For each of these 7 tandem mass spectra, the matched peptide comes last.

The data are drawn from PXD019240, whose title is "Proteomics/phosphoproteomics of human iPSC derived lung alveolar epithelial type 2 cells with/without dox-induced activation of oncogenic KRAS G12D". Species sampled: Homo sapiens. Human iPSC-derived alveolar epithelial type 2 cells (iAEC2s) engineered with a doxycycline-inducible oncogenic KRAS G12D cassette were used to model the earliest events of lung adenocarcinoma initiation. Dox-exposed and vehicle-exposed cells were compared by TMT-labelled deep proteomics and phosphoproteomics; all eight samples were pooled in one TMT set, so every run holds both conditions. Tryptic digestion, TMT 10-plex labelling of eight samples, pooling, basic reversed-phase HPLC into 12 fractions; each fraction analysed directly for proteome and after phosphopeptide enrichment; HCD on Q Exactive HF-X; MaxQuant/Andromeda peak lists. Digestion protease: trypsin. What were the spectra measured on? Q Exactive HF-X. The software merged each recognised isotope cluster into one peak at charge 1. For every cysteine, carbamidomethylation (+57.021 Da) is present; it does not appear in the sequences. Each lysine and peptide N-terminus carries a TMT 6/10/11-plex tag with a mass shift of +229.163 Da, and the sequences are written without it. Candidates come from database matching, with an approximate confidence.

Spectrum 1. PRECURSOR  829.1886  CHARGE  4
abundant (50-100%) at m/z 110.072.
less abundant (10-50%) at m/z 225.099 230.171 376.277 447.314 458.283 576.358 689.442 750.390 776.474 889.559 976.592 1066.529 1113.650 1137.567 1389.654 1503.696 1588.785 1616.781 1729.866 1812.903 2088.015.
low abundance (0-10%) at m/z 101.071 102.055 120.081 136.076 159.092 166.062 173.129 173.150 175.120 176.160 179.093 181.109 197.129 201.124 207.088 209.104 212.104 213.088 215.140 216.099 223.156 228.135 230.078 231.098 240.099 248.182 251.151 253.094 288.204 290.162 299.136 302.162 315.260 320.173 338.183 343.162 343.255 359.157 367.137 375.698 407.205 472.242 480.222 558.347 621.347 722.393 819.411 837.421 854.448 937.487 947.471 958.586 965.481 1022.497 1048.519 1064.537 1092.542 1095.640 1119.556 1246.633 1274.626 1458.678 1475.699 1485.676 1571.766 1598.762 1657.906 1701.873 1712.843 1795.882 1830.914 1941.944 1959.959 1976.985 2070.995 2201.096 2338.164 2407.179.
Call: LDYESQTAHDNLLTEQIHSLSIEAK
Probability: 0.99
Alternative assignments: n/a
Chemical formula: C139[13C]8H235N35[15N]2O49
Bond coverage: 24 of 24
Order taken from the database: none
Identified fragments: 101.071 -> immonium Q, 102.055 -> immonium E, 110.072 -> immonium H, 136.076 -> immonium Y, 173.129 -> int. SL-28, 181.109 -> int. AH-28, 197.129 -> int. LT-18, 201.124 -> int. SL, 207.088 -> int. HS-18, 209.104 -> int. AH, 213.088 -> int. TE-18, 215.140 -> int. LT, 216.099 -> int. SQ, 223.156 -> int. IH-28, 225.099 -> int. HS, 228.135 -> int. NL, 230.078 -> int. DN, 230.171 -> whole tag, 231.098 -> int. TE, 251.151 -> int. IH, 253.094 -> int. HD, 315.260 -> a1, 320.173 -> int. IHS-18, 338.183 -> int. IHS, 343.162 -> int. DNL, 343.255 -> b1, 359.157 -> int. TEQ, 367.137 -> int. HDN, 376.277 -> y1, 447.314 -> y2, 458.283 -> b2, 472.242 -> int. LTEQ, 480.222 -> int. HDNL, 558.347 -> y3-18, 576.358 -> y3, 621.347 -> b3, 689.442 -> y4, 722.393 -> a4, 750.390 -> b4, 776.474 -> y5, 819.411 -> b5-18, 837.421 -> b5, 889.559 -> y6, 937.487 -> a6, 947.471 -> b6-18, 958.586 -> y7-18, 965.481 -> b6, 976.592 -> y7, 1048.519 -> b7-18, 1066.529 -> b7, 1092.542 -> b17-17^2, 1095.640 -> y8-18, 1113.650 -> y8, 1119.556 -> b8-18, 1137.567 -> b8, 1246.633 -> a9, 1274.626 -> b9, 1389.654 -> b10, 1475.699 -> a11, 1485.676 -> b11-18, 1503.696 -> b11, 1588.785 -> a12, 1598.762 -> b12-18, 1616.781 -> b12, 1701.873 -> a13, 1712.843 -> b13-17, 1729.866 -> b13, 1812.903 -> b14-18, 1830.914 -> b14, 1941.944 -> b15-18, 1959.959 -> b15, 2070.995 -> b16-17, 2088.015 -> b16, 2201.096 -> b17, 2338.164 -> b18, 2407.179 -> b19-18

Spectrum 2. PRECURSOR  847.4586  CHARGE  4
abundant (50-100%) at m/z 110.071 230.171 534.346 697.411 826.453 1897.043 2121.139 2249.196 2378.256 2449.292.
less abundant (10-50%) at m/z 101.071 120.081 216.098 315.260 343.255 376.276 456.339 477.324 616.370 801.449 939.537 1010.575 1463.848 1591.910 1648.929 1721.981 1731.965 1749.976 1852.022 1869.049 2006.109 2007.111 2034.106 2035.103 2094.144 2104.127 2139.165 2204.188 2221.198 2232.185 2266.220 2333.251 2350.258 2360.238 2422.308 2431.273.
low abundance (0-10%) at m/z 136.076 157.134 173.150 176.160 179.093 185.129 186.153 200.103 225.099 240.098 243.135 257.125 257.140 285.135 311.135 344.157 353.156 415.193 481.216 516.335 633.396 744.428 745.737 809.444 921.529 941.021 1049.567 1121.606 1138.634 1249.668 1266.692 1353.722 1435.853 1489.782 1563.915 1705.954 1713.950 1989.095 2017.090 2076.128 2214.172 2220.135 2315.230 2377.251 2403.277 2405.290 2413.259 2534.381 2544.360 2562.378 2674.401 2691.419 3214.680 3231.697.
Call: IICQGFTGKQGTFHSQQALEYGTK
Probability: 0.99
Alternative assignments: n/a
Chemical formula: C143[13C]12H243N36[15N]3O43S
Bond coverage: 21 of 23
Order taken from the database: F6-T7, G8-K9
Identified fragments: 101.071 -> immonium Q, 110.071 -> immonium H, 120.081 -> immonium F, 136.076 -> immonium Y, 157.134 -> int. AL-28, 185.129 -> int. AL, 200.103 -> int. QA, 216.098 -> int. SQ, 225.099 -> int. HS, 230.171 -> whole tag, 243.135 -> int. LE, 257.125 -> int. QQ, 257.140 -> int. FH-28, 285.135 -> int. FH, 315.260 -> a1, 343.255 -> b1, 344.157 -> int. SQQ, 353.156 -> int. HSQ, 376.276 -> y1, 415.193 -> int. SQQA, 456.339 -> b2, 477.324 -> y2, 481.216 -> int. HSQQ, 516.335 -> y3-18, 534.346 -> y3, 616.370 -> b3, 697.411 -> y4, 744.428 -> b4, 801.449 -> b5, 826.453 -> y5, 921.529 -> y6-18, 939.537 -> y6, 1010.575 -> y7, 1049.567 -> b7, 1121.606 -> y8-17, 1138.634 -> y8, 1249.668 -> y9-17, 1266.692 -> y9, 1353.722 -> y10, 1435.853 -> a9, 1463.848 -> b9, 1563.915 -> a10, 1591.910 -> b10, 1648.929 -> b11, 1721.981 -> a12, 1731.965 -> b12-18, 1749.976 -> b12, 1869.049 -> a13, 1897.043 -> b13, 2006.109 -> a14, 2017.090 -> b14-17, 2034.106 -> b14, 2035.103 -> b14 M+1, 2104.127 -> b15-17, 2121.139 -> b15, 2221.198 -> a16, 2232.185 -> b16-17, 2249.196 -> b16, 2360.238 -> b17-17, 2377.251 -> b17, 2431.273 -> b18-17, 2544.360 -> b19-17

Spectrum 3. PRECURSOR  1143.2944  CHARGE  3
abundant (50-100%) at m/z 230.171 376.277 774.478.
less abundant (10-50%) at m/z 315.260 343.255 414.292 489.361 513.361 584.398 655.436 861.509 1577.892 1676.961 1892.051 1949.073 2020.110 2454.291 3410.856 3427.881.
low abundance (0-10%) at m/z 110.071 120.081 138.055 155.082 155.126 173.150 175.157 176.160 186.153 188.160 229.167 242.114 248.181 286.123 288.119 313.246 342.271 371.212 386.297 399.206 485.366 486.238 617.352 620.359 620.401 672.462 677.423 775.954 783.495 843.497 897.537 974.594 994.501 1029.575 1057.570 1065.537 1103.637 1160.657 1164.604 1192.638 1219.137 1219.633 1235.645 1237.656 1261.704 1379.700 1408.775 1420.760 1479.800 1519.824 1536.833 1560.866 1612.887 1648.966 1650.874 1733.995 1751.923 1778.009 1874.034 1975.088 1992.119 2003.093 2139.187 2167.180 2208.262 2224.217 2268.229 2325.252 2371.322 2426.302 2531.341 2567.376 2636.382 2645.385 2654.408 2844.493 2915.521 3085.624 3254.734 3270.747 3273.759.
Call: IAVAAQNCYKVTNGAFTGEISPGMIK
Probability: 0.99
Alternative assignments: n/a
Chemical formula: C144[13C]12H254N35[15N]3O43S2
Bond coverage: 25 of 25
Order taken from the database: none
Identified fragments: 120.081 -> immonium F, 155.082 -> int. PG, 230.171 -> whole tag, 242.114 -> int. SPG, 286.123 -> int. PGM, 288.119 -> int. TGE, 315.260 -> a1, 343.255 -> b1, 376.277 -> y1, 386.297 -> a2, 399.206 -> int. PGMI, 414.292 -> b2, 485.366 -> a3, 489.361 -> y2, 513.361 -> b3, 584.398 -> b4, 620.401 -> y3, 655.436 -> b5, 677.423 -> y4, 774.478 -> y5, 783.495 -> b6, 843.497 -> y6-18, 861.509 -> y6, 897.537 -> b7, 974.594 -> y7, 1029.575 -> a8, 1057.570 -> b8, 1103.637 -> y8, 1160.657 -> y9, 1219.137 -> b19-17^2, 1261.704 -> y10, 1408.775 -> y11, 1479.800 -> y12, 1536.833 -> y13, 1560.866 -> b10-17, 1577.892 -> b10, 1648.966 -> a11, 1650.874 -> y14, 1676.961 -> b11, 1751.923 -> y15, 1778.009 -> b12, 1874.034 -> b13-18, 1892.051 -> b13, 1949.073 -> b14, 1992.119 -> a15, 2003.093 -> b15-17, 2020.110 -> b15, 2139.187 -> a16, 2167.180 -> b16, 2208.262 -> y17, 2268.229 -> b17, 2325.252 -> b18, 2371.322 -> y18, 2426.302 -> a19, 2454.291 -> b19, 2531.341 -> y19, 2567.376 -> b20, 2636.382 -> b21-18, 2645.385 -> y20, 2654.408 -> b21, 2844.493 -> y22, 2915.521 -> y23, 3085.624 -> y25, 3427.881 -> parent

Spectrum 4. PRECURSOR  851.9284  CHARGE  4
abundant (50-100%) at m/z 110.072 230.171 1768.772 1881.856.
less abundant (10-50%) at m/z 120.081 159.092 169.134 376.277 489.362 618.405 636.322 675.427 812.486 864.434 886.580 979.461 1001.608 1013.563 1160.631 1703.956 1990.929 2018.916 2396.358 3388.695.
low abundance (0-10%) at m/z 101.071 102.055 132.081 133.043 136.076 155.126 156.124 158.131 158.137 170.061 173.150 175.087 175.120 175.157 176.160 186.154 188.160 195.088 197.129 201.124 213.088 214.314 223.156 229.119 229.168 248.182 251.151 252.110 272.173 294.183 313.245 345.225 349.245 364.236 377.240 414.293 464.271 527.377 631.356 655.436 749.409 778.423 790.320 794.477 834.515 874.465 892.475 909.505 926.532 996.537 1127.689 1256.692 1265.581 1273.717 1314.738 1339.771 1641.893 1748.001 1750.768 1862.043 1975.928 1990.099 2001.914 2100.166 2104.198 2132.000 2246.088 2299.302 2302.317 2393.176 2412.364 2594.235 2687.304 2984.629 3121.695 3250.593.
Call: FSGDLDDQTCREDLHILFSNHGEIK
Probability: 0.99
Alternative assignments: n/a
Chemical formula: C142[13C]8H232N38[15N]2O48S
Bond coverage: 18 of 24
Order taken from the database: G3-D4, Q8-D13
Identified fragments: 101.071 -> immonium Q, 102.055 -> immonium E, 110.072 -> immonium H, 120.081 -> immonium F, 133.043 -> immonium C(cam), 195.088 -> int. HG, 201.124 -> int. DL-28, 223.156 -> int. LH-28, 229.119 -> int. DL, 230.171 -> whole tag, 251.151 -> int. LH, 252.110 -> int. NH, 349.245 -> a1, 364.236 -> int. LHI, 376.277 -> y1, 377.240 -> b1, 464.271 -> b2, 489.362 -> y2, 618.405 -> y3, 636.322 -> b4, 675.427 -> y4, 749.409 -> b5, 794.477 -> y5-18, 812.486 -> y5, 864.434 -> b6, 909.505 -> y6-17, 926.532 -> y6, 979.461 -> b7, 996.537 -> y7-17, 1013.563 -> y7, 1160.631 -> y8, 1256.692 -> y9-17, 1273.717 -> y9, 1750.768 -> b13-18, 1768.772 -> b13, 1881.856 -> b14, 1990.929 -> a15, 2018.916 -> b15, 2132.000 -> b16

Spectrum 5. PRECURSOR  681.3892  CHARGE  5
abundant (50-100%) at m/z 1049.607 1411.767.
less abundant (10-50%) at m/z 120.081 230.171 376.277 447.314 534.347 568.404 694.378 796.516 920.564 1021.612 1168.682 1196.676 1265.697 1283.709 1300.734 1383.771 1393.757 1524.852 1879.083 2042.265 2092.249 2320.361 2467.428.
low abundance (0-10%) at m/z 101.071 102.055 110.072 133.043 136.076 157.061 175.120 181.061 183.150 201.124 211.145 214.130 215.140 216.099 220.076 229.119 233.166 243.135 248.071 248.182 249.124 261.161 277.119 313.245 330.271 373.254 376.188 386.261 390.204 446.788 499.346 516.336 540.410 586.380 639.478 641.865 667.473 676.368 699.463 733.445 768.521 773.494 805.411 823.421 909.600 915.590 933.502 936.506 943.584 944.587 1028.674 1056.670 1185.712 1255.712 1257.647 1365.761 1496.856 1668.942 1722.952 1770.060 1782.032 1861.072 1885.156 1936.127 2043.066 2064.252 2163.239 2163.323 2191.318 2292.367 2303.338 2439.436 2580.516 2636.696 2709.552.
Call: GKEFEFSQLPLKVEFLECSAK
Probability: 0.99
Alternative assignments: n/a
Chemical formula: C146[13C]16H256N30[15N]4O42S
Bond coverage: 18 of 20
Order taken from the database: G1-E3
Identified fragments: 101.071 -> immonium Q, 102.055 -> immonium E, 120.081 -> immonium F, 133.043 -> immonium C(cam), 183.150 -> int. LP-28, 201.124 -> int. VE-28, 211.145 -> int. LP, 215.140 -> int. LE-28, 216.099 -> int. SQ, 220.076 -> int. CS-28, 229.119 -> int. VE, 230.171 -> whole tag, 233.166 -> int. FL-28, 243.135 -> int. LE, 248.071 -> int. CS, 249.124 -> int. EF-28, 261.161 -> int. FL, 277.119 -> int. EF, 376.188 -> int. VEF, 376.277 -> y1, 390.204 -> int. EFL, 447.314 -> y2, 516.336 -> y3-18, 534.347 -> y3, 568.404 -> int. PLK, 586.380 -> int. KVE, 667.473 -> int. PLKV, 676.368 -> y4-18, 694.378 -> y4, 699.463 -> int. LKVE, 733.445 -> int. KVEF, 773.494 -> b3, 796.516 -> int. PLKVE, 805.411 -> y5-18, 823.421 -> y5, 920.564 -> b4, 936.506 -> y6, 943.584 -> int. PLKVEF, 944.587 -> int. PLKVEF M+1, 1021.612 -> a5, 1049.607 -> b5, 1168.682 -> a6, 1196.676 -> b6, 1255.712 -> a7, 1265.697 -> b7-18, 1283.709 -> b7, 1383.771 -> a8, 1393.757 -> b8-18, 1411.767 -> b8, 1496.856 -> a9, 1524.852 -> b9, 1668.942 -> y10, 1782.032 -> y11, 1861.072 -> y12-18, 1879.083 -> y12, 2064.252 -> a12, 2092.249 -> b12, 2163.323 -> a13, 2191.318 -> b13, 2292.367 -> a14, 2303.338 -> b14-17, 2320.361 -> b14, 2439.436 -> a15, 2467.428 -> b15, 2580.516 -> b16, 2709.552 -> b17

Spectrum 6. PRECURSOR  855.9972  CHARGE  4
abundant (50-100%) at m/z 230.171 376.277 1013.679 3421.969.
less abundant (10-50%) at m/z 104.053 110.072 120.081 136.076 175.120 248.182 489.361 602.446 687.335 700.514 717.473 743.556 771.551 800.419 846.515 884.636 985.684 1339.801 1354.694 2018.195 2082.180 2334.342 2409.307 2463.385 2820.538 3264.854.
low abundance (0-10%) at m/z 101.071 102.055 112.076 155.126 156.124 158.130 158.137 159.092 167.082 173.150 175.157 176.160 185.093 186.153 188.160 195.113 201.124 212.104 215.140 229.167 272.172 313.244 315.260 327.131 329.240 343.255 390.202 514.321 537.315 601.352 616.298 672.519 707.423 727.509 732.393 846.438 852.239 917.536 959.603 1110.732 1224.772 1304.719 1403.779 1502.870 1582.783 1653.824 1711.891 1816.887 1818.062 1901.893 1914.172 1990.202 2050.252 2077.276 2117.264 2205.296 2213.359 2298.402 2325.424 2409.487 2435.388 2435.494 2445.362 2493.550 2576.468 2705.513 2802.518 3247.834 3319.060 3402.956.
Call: LKAIEPNDYTGKVSEEIEDIIK
Probability: 0.99
Alternative assignments: n/a
Chemical formula: C143[13C]16H262N30[15N]4O47
Bond coverage: 18 of 21
Order taken from the database: G11-K12, S14-E16
Identified fragments: 102.055 -> immonium E, 136.076 -> immonium Y, 212.104 -> int. PN, 230.171 -> whole tag, 315.260 -> a1, 327.131 -> int. PND, 343.255 -> b1, 376.277 -> y1, 489.361 -> y2, 602.446 -> y3, 672.519 -> a2, 700.514 -> b2, 717.473 -> y4, 743.556 -> a3, 771.551 -> b3, 846.515 -> y5, 884.636 -> b4, 959.603 -> y6, 985.684 -> a5, 1013.679 -> b5, 1110.732 -> b6, 1224.772 -> b7, 1304.719 -> y9, 1339.801 -> b8, 1403.779 -> y10, 1502.870 -> b9, 1818.062 -> y12, 1990.202 -> a12, 2018.195 -> b12, 2082.180 -> y14, 2117.264 -> b13, 2445.362 -> b16-17, 2802.518 -> b19-17

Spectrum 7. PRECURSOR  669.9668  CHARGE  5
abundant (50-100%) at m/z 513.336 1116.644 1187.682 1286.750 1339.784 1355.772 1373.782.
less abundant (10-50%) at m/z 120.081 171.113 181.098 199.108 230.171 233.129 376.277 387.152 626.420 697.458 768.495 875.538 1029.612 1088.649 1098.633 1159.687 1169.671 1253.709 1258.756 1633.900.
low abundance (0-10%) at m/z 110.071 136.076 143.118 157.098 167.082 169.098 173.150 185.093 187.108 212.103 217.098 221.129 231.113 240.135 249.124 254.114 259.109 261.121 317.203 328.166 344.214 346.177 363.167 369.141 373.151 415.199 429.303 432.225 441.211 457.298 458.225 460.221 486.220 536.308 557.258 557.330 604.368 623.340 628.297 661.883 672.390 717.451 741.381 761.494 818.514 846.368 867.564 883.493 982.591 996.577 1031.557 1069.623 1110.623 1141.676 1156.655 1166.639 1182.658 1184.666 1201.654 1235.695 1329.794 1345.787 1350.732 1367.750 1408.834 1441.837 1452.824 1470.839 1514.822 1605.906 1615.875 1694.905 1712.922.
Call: SSKGGPGSAVSPYPTFNPSSDVAALHK
Probability: 0.99
Alternative assignments: n/a
Chemical formula: C141[13C]12H240N35[15N]3O45
Bond coverage: 24 of 26
Order taken from the database: S2-K3, P6-G7
Identified fragments: 110.071 -> immonium H, 120.081 -> immonium F, 136.076 -> immonium Y, 143.118 -> int. AV-28, 157.098 -> int. SP-28, 167.082 -> int. SP-18, 169.098 -> int. VS-18, 171.113 -> int. AV, 181.098 -> int. PT-18, 185.093 -> int. SP, 187.108 -> int. VS, 199.108 -> int. PT, 212.103 -> int. NP, 221.129 -> int. TF-28, 230.171 -> whole tag, 231.113 -> int. TF-18, 249.124 -> int. TF, 317.203 -> b1, 328.166 -> int. PTF-18, 346.177 -> int. PTF, 363.167 -> int. TFN, 376.277 -> y1, 387.152 -> int. PSSD, 460.221 -> int. PTFN, 486.220 -> int. PSSDV, 513.336 -> y2, 557.258 -> int. PSSDVA, 626.420 -> y3, 697.458 -> y4, 761.494 -> b3, 768.495 -> y5, 818.514 -> b4, 867.564 -> y6, 875.538 -> b5, 982.591 -> y7, 1029.612 -> b7, 1069.623 -> y8, 1088.649 -> a8, 1098.633 -> b8-18, 1116.644 -> b8, 1156.655 -> y9, 1159.687 -> a9, 1169.671 -> b9-18, 1187.682 -> b9, 1235.695 -> y10-18, 1253.709 -> y10, 1258.756 -> a10, 1286.750 -> b10, 1345.787 -> a11, 1350.732 -> y11-17, 1355.772 -> b11-18, 1367.750 -> y11, 1373.782 -> b11, 1452.824 -> b12-18, 1470.839 -> b12, 1514.822 -> y12, 1605.906 -> a13, 1615.875 -> y13, 1633.900 -> b13, 1694.905 -> y14-18, 1712.922 -> y14